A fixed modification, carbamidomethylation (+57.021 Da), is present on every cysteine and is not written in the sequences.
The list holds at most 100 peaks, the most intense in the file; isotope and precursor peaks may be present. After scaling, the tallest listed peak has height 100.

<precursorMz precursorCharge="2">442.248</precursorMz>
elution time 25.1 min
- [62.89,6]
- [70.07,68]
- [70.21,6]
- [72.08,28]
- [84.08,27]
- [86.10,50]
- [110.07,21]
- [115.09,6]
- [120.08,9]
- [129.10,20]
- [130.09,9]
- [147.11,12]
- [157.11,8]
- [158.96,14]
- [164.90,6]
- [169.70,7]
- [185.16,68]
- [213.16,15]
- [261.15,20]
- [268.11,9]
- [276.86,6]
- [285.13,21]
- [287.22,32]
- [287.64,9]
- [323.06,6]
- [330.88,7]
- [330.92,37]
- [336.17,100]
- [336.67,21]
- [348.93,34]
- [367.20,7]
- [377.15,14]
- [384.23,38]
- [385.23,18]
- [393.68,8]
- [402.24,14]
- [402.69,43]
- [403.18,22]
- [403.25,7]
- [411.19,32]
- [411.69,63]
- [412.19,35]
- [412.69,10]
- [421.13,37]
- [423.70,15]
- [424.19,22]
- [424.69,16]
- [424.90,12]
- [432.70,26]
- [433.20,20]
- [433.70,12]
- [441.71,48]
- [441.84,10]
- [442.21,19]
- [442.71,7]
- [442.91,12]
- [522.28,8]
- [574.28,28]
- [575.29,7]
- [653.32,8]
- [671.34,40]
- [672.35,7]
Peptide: VIPPTDNK
Match probability: 98%
Calculated mass: 882.4811 Da; Matched intensity: 42%; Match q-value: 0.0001; From protein: FeS cluster formation protein (BATR1942_14250, A0ABM5M0W1)
Fragment ions: [(147.11, "y1"), (261.15, "y2"), (574.28, "y5"), (287.64, "y5++"), (671.34, "y6"), (336.17, "y6++"), (213.16, "b2"), (129.10, "y1-H2O"), (130.09, "y1-NH3"), (185.16, "a2"), (411.19, "PPTD internal"), (70.07, "imm. P"), (72.08, "imm. V"), (84.08, "imm. K-NH3"), (86.10, "imm. L/I"), (336.67, "y6++ isotope"), (575.29, "y5 isotope"), (672.35, "y6 isotope")]

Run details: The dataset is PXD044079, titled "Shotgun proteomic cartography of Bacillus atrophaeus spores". Organism(s): Bacillus atrophaeus ATCC 9372. Experimental condition: strain: ATCC 9372; material: spores; extract: SDS-PAGE single band, trypsin digest. Proteolytic enzyme: trypsin. The measurements were made on Q Exactive HF.